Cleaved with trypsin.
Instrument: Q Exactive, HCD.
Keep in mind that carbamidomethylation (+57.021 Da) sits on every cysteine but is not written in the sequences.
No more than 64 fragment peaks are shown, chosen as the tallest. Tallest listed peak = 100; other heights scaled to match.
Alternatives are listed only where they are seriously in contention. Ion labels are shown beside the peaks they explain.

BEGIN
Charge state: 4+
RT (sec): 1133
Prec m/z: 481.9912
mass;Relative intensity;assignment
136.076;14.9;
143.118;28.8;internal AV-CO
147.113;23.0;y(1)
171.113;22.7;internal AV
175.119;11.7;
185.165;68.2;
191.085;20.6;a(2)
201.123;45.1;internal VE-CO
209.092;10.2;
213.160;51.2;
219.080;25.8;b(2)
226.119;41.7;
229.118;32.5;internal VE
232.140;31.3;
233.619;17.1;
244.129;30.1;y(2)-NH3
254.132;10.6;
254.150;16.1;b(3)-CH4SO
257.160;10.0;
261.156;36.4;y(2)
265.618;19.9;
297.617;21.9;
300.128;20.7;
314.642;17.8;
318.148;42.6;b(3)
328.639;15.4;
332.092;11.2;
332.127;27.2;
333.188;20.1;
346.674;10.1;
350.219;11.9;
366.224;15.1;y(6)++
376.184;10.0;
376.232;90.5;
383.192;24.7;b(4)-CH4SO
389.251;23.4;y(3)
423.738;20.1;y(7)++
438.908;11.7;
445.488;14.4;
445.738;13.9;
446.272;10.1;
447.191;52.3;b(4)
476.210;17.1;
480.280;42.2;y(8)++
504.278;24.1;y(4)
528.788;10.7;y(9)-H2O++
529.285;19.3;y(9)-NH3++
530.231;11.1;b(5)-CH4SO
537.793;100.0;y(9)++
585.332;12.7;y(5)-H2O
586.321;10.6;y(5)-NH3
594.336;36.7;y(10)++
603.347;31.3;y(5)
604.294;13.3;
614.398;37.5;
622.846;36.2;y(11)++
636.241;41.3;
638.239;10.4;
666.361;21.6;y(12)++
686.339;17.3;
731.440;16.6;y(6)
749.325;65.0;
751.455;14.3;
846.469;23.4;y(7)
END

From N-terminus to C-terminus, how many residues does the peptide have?
Length: 17 residues.

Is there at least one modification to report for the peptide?
Yes. What should be reported: oxidation on M1 and oxidation on M5.

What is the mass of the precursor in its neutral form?
Applying (m/z − 1.00728) × 4 yields 1923.936 Da.

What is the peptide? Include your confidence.
M(+15.99)AVEM(+15.99)SGLDLDKVDKNK
How sure: confident, 99%
Lower-ranked matches: -